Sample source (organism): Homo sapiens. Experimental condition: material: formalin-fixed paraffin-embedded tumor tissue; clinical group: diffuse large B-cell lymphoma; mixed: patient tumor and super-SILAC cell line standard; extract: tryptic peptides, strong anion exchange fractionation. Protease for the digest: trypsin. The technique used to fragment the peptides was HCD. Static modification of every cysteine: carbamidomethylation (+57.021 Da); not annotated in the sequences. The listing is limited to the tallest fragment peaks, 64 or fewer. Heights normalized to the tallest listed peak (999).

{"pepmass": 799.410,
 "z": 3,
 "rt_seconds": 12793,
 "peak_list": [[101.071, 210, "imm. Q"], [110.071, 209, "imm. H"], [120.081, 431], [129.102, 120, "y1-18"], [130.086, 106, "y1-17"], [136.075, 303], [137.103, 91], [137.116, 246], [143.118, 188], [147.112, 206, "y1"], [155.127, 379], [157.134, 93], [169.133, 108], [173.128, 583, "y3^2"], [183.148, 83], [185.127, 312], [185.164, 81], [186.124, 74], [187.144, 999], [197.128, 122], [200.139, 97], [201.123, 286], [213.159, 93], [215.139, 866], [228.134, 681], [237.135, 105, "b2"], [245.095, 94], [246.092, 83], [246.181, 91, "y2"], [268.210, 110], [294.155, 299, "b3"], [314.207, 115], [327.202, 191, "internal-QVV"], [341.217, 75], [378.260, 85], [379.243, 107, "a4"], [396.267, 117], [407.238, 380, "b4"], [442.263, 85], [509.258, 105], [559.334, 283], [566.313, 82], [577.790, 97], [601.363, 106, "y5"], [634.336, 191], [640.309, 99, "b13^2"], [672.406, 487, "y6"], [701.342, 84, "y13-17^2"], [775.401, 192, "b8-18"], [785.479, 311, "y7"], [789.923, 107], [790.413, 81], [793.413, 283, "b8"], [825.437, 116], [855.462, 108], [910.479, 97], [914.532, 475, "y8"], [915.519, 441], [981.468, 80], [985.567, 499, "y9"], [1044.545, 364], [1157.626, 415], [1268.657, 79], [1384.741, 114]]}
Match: VHGLPTTSPSGMNMAELAQQVVK via the M+1 peak
ID confidence: strong
Theoretical neutral mass: 2394.2036 Da | Matched intensity: 36% | Protein match: Transcription factor EB (TFEB, P19484) | Order not shown by the fragments: V1-H2, P5-S8, P9-N13